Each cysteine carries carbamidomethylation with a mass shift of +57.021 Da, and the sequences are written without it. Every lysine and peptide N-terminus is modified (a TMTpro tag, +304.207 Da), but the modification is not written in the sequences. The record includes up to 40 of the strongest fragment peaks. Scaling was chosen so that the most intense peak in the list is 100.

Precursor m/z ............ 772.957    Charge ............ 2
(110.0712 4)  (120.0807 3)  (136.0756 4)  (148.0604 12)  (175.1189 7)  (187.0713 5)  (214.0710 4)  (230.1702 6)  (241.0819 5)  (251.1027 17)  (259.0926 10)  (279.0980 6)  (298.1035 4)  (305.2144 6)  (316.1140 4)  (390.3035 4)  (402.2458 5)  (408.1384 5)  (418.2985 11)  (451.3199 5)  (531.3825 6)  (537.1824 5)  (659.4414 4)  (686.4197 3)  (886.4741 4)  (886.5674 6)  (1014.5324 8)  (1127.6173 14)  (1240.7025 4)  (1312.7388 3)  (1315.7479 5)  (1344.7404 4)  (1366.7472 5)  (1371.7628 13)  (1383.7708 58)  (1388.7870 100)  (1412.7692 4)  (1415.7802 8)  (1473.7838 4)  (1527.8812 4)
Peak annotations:
| m/z | ion |
|---|---|
| 175.1189 | y1 |
| 402.2458 | y3 |
| 886.4741 | y7 |
| 1014.5324 | y8 |
| 1127.6173 | y9 |
| 418.2985 | b1 |
| 531.3825 | b2 |
| 659.4414 | b3 |
| 886.5674 | b5 |
| 390.3035 | a1 |
| 305.2144 | tag ion |
Call: LIQNIQENIR (confidence 0.99)
Species: Rattus norvegicus

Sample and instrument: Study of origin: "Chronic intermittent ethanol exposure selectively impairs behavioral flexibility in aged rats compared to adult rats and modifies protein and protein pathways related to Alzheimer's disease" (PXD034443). The sample is from Rattus norvegicus. Sample conditions: material: hippocampus; time: young adult (8 weeks old at start); tmt mix: ethanol gavage and water gavage rats; fraction: 8. Protease: trypsin. The experiment used Q Exactive HF as its mass spectrometer.